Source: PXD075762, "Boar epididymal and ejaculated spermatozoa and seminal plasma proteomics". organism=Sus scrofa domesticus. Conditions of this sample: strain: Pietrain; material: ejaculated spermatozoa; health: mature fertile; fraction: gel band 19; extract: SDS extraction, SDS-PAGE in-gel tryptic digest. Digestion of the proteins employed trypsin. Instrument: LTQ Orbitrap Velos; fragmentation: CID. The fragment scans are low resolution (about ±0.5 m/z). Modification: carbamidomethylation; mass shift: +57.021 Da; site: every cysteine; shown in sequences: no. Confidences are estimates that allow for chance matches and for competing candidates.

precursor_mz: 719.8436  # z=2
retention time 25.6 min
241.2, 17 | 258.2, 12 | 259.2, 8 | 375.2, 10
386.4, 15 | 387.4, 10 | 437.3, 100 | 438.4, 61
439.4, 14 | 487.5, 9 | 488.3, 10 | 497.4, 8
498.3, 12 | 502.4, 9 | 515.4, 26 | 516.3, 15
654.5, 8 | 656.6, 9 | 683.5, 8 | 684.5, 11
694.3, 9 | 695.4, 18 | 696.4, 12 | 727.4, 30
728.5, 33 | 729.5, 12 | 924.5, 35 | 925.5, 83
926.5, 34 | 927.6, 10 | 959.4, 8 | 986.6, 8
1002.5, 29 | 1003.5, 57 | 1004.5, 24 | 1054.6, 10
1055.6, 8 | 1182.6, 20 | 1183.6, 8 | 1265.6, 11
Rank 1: TRKEPDCDVYR
Certainty: almost certain, 99%
Formula: C59H95N19O21S
Cleavages seen: 5 of 10
Peak annotations:
437.3	y3
924.5	y7
258.2	b2
386.4	b3
515.4	b4
727.4	b6
1002.5	b8
694.3	y5-H2O
695.4	y5-NH3
241.2	b2-NH3
497.4	b4-H2O
498.3	b4-NH3
487.5	a4